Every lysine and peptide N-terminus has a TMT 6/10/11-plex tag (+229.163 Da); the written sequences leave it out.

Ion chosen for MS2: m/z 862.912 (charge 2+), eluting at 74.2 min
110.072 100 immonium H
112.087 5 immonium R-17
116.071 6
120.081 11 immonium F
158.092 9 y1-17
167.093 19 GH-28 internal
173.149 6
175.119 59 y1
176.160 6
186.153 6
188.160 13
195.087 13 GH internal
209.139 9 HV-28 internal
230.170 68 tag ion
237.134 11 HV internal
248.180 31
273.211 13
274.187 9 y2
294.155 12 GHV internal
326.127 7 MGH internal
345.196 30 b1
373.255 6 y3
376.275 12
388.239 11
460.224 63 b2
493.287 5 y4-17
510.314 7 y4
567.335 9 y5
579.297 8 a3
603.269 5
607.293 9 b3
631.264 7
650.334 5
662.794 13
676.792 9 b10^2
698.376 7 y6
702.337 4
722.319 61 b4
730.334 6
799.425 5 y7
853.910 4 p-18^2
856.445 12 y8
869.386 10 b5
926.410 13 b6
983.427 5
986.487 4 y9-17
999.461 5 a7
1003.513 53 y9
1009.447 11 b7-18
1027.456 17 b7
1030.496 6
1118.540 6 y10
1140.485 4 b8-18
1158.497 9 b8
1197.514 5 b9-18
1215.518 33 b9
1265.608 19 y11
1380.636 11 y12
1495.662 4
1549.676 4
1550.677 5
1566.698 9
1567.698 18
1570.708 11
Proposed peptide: DDFDFGTMGHVVR - 0.99
Calculated monoisotopic mass: 1723.8191 Da; Explained intensity: 79%; Bond coverage: 12 of 12; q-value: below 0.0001; Protein's organism: Equus caballus; Measured neutral mass: 1723.809 Da

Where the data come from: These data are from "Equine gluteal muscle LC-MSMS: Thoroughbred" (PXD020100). Sample species: Equus caballus. Digestion was done with trypsin. Spectra were acquired on Q Exactive HF.